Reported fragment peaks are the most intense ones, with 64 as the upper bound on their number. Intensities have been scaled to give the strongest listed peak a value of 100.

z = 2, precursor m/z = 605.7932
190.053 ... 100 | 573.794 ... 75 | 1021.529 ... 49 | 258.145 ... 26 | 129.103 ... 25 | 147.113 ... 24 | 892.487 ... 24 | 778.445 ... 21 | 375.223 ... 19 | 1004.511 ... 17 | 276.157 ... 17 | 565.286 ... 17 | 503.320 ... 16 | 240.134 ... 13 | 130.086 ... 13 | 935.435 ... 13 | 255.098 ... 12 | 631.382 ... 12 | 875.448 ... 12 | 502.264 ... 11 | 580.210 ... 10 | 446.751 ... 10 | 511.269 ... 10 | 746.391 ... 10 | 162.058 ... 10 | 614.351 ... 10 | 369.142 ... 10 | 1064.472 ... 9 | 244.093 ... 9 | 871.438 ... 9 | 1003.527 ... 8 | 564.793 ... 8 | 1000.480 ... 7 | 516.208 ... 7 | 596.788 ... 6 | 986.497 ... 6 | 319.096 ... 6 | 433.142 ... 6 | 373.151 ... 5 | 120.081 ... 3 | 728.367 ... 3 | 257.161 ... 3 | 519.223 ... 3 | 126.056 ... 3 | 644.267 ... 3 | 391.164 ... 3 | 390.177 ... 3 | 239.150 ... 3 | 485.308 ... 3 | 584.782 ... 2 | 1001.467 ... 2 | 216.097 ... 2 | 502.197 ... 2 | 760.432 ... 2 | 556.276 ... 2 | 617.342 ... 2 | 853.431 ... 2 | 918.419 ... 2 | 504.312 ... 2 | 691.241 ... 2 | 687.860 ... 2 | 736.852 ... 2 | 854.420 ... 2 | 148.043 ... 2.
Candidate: (+42.01)-M(+15.99)ENFQKVEK
Estimated probability: 0.99
Calculated mass: 1209.5700 Da; Matched intensity: 88%; Taxon: Homo sapiens; Observed mass: 1209.572 Da; Residues whose order the peaks leave open: none
Peaks accounted for:
190.053 ... 100 b1 | 573.794 ... 75 parent-64(2+) | 1021.529 ... 49 y8 | 258.145 ... 26 y2-18 | 129.103 ... 25 y1-18 | 147.113 ... 24 y1 | 892.487 ... 24 y7 | 778.445 ... 21 y6 | 375.223 ... 19 y3 | 1004.511 ... 17 y8-17 | 276.157 ... 17 y2 | 565.286 ... 17 n/a | 503.320 ... 16 y4 | 240.134 ... 13 n/a | 130.086 ... 13 y1-17 | 935.435 ... 13 b7 | 255.098 ... 12 b2-64 | 631.382 ... 12 y5 | 875.448 ... 12 y7-17 | 502.264 ... 11 y8-18(2+) | 580.210 ... 10 b4 | 446.751 ... 10 y7(2+) | 511.269 ... 10 y8(2+) | 746.391 ... 10 n/a | 162.058 ... 10 a1 | 614.351 ... 10 y5-17 | 369.142 ... 10 b3-64 | 1064.472 ... 9 b8 | 244.093 ... 9 int(EN) | 871.438 ... 9 b7-64 | 1003.527 ... 8 y8-18 | 564.793 ... 8 n/a | 1000.480 ... 7 b8-64 | 516.208 ... 7 b4-64 | 596.788 ... 6 parent-18(2+) | 986.497 ... 6 n/a | 319.096 ... 6 b2 | 433.142 ... 6 b3 | 373.151 ... 5 int(ENF-18) | 120.081 ... 3 immonium F | 728.367 ... 3 n/a | 257.161 ... 3 int(QK) | 519.223 ... 3 int(ENFQ) | 126.056 ... 3 n/a | 644.267 ... 3 b5-64 | 391.164 ... 3 int(ENF) | 390.177 ... 3 int(NFQ) | 239.150 ... 3 n/a | 485.308 ... 3 y4-18 | 584.782 ... 2 n/a | 1001.467 ... 2 n/a | 216.097 ... 2 int(EN-28) | 502.197 ... 2 n/a | 760.432 ... 2 y6-18 | 556.276 ... 2 n/a | 617.342 ... 2 n/a | 853.431 ... 2 n/a | 918.419 ... 2 b7-17 | 504.312 ... 2 n/a | 691.241 ... 2 b5-17 | 687.860 ... 2 n/a | 736.852 ... 2 n/a | 854.420 ... 2 n/a | 148.043 ... 2 n/a.

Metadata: Species of origin: Homo sapiens. Proteins were cut into peptides with trypsin. Ions fragmented via HCD.